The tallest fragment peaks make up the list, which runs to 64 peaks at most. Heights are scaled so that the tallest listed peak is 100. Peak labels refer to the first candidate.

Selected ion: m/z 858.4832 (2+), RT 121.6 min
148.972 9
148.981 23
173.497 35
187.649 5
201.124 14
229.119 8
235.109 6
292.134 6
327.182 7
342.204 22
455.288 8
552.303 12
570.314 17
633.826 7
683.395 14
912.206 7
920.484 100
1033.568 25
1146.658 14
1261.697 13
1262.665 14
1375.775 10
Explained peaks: 201.12 -> a2+; 229.12 -> b2+; 342.20 -> b3+; 455.29 -> b4+; 552.30 -> b5-H2O+; 570.31 -> b5+; 683.40 -> b6+; 920.48 -> y8+; 1033.57 -> y9+; 1146.66 -> y10+; 1261.70 -> y11+
Shortlist:
1. EVILDLIPYEAVSVR, probability 90%
Modifications: none; Elemental formula: C79H130N18O24; Mass error: +0.8 ppm; Share of listed intensity explained: 66%; Bonds covered: 6 of 14; Residues the ladder does not order: E1-V2, P8-R15

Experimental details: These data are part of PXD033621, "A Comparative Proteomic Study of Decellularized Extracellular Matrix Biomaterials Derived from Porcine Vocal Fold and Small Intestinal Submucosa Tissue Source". The sample was prepared from Sus scrofa. Protease for the digest: trypsin. Tandem mass spectra were obtained on Orbitrap Fusion.